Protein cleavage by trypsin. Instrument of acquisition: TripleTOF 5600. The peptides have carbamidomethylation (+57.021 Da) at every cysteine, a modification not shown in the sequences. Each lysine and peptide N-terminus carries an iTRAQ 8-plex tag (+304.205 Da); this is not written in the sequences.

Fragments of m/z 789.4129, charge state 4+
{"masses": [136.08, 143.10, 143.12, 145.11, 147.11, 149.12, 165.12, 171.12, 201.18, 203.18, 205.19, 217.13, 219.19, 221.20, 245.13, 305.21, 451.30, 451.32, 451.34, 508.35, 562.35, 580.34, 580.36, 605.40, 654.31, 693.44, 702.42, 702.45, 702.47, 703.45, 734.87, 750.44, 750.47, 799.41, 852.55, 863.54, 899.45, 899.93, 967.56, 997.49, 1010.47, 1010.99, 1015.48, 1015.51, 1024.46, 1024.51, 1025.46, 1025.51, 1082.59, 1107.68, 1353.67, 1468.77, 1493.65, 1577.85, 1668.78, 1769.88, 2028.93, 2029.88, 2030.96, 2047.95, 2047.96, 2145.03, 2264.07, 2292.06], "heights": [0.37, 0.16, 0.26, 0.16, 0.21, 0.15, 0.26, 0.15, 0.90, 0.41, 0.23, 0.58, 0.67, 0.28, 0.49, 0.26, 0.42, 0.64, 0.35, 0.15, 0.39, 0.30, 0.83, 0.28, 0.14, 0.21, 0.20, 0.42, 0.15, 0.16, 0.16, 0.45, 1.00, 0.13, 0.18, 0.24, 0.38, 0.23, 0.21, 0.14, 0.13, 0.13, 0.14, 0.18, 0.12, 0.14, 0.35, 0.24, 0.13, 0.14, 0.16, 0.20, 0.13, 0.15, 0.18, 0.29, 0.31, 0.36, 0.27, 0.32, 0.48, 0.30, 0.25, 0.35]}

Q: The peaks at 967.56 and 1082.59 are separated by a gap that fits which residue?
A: That is a gap of 115.03, so it matches aspartate (D) (residue mass 115.03).

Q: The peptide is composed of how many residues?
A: Residues: 19.

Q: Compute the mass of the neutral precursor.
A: The calculation (m/z − 1.00728) × 4 returns 3153.622 Da.

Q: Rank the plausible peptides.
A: KDDDRDDEAEYSPFLGIEK, 0.99

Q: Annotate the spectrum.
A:
ion	m/z
y1	451.32
y2	580.36
y3	693.44
y4	750.47
y5	863.54
y7	1107.68
b2	852.55
b3	967.56
b4	1082.59
b7	1468.77
b7^2+	734.87
b8^2+	799.41
b10^2+	899.45
b11^3+	654.31
b12	2047.96
b13	2145.03
b14	2292.06
y2-H2O	562.35
b12-NH3	2030.96
b12-H2O^2+	1015.48
Imm-Y	136.08

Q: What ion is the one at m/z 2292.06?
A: m/z 2292.06 corresponds to b14, i.e. the first 14 residues (KDDDRDDEAEYSPF), charge 1+.

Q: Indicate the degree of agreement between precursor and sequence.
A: Theoretical m/z 789.4131; mass error -0.3 ppm.

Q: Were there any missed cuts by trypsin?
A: 2, on the C-terminal side of K1 and R5.

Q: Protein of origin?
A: Coatomer subunit gamma (Ahy_A03g016545, A0A445E3K4), residues 8 to 26 (other genes whose proteins hold it: 1).